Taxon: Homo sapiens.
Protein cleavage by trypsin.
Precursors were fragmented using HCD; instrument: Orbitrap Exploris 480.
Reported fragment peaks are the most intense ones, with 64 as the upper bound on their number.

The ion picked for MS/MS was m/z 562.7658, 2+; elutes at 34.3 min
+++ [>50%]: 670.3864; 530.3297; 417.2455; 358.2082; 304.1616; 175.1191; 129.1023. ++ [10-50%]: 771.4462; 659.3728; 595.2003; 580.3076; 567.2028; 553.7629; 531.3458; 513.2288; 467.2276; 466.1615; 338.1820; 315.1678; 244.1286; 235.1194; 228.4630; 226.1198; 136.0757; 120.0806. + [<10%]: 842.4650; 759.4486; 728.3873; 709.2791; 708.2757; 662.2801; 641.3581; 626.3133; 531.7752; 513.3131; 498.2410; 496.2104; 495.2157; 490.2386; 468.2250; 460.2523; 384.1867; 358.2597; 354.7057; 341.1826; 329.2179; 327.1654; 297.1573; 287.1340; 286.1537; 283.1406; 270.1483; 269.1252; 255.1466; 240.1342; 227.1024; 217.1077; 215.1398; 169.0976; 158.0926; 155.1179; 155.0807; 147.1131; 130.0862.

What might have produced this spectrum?
KDAC(+47.98)ELIER, 90%

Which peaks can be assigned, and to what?
158.0926 is y1-NH3; 175.1191 is y1; 226.1198 is b2-H2O; 227.1024 is b2-NH3; 244.1286 is b2; 286.1537 is y2-H2O; 287.1340 is y2-NH3; 297.1573 is b3-H2O; 304.1616 is y2; 315.1678 is b3; 417.2455 is y3; 466.1615 is b4; 530.3297 is y4; 553.7629 is prec-H2O++; 595.2003 is b5; 641.3581 is y5-H2O; 659.3728 is y5